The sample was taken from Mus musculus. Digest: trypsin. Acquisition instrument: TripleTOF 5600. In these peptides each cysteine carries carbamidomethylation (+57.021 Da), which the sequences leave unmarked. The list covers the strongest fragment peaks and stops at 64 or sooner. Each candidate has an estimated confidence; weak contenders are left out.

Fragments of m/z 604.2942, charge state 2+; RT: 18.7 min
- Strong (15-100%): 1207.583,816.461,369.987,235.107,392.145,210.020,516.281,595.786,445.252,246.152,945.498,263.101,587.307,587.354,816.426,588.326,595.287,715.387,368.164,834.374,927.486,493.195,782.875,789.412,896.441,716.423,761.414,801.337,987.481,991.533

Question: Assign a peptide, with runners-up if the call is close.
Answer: DFETQAAAQAR, high

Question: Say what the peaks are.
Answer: 246.152 y2; 445.252 y4; 516.281 y5; 715.387 y7; 816.426 y8; 263.101 b2; 392.145 b3; 493.195 b4; 834.374 b8; 235.107 a2; 595.287 p-H2O++; 595.786 p-NH3++

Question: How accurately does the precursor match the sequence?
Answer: The theoretical m/z is 604.2887, which gives an error of +9.0 ppm.

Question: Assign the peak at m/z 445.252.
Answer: What appears at m/z 445.252 is y4, namely the last 4 residues (AQAR), charge 1+.

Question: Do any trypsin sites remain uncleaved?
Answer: None.